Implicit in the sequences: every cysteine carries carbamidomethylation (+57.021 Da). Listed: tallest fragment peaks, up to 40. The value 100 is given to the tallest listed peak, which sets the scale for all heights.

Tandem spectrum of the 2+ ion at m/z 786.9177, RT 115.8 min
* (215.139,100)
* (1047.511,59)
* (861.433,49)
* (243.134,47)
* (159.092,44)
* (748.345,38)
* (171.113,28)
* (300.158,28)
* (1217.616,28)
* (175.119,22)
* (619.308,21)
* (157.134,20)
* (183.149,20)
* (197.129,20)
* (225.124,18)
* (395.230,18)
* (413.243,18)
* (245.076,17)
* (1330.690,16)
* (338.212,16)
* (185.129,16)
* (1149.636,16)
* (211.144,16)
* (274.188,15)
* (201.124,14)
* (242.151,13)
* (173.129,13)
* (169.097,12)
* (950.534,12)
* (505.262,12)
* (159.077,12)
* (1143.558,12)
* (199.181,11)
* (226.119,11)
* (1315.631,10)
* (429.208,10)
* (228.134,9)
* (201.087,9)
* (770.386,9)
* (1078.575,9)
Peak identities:
215.139 → a2
1047.511 → y9
861.433 → y8
243.134 → b2
159.092 → imm. W
748.345 → y7
171.113 → int LG
1217.616 → y11
619.308 → y6
225.124 → b2-H2O
395.230 → b4-H2O
413.243 → b4
1330.690 → y12
338.212 → b3-H2O
201.124 → y2-NH3
505.262 → y5
Peptide matches:
#1 EILGLWIENTEGAK (99%)
Modified residues: none | Molecular formula: C71H113N17O23 | Mass error: +0.8 ppm | Explained intensity: 60% | Cleavages seen: 8 of 13 | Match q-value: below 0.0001 | Source protein: Mutator family transposase (tnpA, Q1LL29) | Species: Cupriavidus metallidurans | Precursor neutral mass: 1571.821 Da

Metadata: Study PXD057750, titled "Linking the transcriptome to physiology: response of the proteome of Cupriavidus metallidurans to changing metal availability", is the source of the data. Taxon: Cupriavidus metallidurans CH34. Sample details: medium: Tris-buffered mineral salt medium with sodium gluconate. Proteins were cut into peptides with trypsin. Acquisition: HCD on Orbitrap Exploris 480.